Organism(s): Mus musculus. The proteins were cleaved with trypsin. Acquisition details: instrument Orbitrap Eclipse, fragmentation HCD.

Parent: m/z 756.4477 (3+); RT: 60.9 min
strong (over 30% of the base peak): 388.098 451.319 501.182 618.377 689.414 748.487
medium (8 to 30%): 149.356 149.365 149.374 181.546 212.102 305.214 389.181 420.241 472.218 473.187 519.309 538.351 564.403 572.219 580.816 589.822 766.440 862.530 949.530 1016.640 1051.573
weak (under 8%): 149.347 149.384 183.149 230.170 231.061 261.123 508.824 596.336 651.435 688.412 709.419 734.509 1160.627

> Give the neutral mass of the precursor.
Multiplying (m/z − 1.00728) by 3 gives a neutral mass of 2266.321 Da.

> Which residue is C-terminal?
Lysine [K].

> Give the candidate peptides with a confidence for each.
[TMTpro]-GFSIGIGDVTPGQGLLK[TMTpro]
Match probability: 98%
Lower-ranked matches: none in contention

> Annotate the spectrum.
305.214 -> intact tag, 451.319 -> y1, 508.824 -> y7 2+, 564.403 -> y2, 596.336 -> b3, 709.419 -> b4, 734.509 -> y4, 766.440 -> b5, 1016.640 -> y7, 1051.573 -> b8
Probably mixed in: [TMTpro]-DVVAPYQTLLNPLSK[TMTpro], 3+, precursor 756.11. Ions: 519.309 -> b2, 538.351 -> y2, 618.377 -> b3, 651.435 -> y3, 689.414 -> b4, 748.487 -> y4, 862.530 -> y5, 949.530 -> b6